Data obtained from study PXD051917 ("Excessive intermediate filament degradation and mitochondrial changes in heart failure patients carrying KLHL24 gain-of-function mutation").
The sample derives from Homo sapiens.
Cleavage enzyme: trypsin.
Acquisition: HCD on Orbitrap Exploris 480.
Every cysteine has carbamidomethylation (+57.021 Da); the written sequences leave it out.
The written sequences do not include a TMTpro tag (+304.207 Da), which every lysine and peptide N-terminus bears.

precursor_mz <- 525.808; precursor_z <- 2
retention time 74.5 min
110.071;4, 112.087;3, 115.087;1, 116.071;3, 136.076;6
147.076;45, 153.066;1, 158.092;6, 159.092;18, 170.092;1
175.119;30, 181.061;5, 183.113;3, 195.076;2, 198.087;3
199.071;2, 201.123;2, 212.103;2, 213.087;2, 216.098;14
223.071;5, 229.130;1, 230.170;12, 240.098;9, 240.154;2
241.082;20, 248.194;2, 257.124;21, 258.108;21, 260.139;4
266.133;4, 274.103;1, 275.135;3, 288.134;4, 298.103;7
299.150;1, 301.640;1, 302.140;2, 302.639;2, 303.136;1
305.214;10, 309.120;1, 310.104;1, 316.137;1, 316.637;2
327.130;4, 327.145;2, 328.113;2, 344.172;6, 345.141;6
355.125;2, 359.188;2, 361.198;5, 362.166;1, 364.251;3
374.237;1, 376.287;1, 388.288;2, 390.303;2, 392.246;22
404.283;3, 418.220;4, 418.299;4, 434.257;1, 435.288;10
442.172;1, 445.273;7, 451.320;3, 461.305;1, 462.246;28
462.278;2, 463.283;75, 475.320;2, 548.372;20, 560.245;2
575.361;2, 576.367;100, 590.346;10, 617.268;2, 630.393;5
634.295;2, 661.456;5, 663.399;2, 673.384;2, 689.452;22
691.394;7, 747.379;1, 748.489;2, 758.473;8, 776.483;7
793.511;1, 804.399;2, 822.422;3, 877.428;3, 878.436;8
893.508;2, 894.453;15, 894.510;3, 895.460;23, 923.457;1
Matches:
  SALLSQQ, probability 98%
Modified residues: only the fixed ones; Explained intensity: 54%; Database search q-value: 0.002; Observed mass: 1049.601 Da
Matched peaks: 147.076 -> y1; 275.135 -> y2; 362.166 -> y3; 392.246 -> b1; 463.283 -> b2; 576.367 -> b3; 689.452 -> b4; 776.483 -> b5; 257.124 -> y2-H2O; 258.108 -> y2-NH3; 345.141 -> y3-NH3; 445.273 -> b2-H2O; 758.473 -> b5-H2O; 364.251 -> a1; 435.288 -> a2; 548.372 -> a3; 661.456 -> a4; 748.489 -> a5; 183.113 -> int(LS-H2O); 198.087 -> int(SQ-H2O); 201.123 -> int(LS); 216.098 -> int(SQ); 305.214 -> whole tag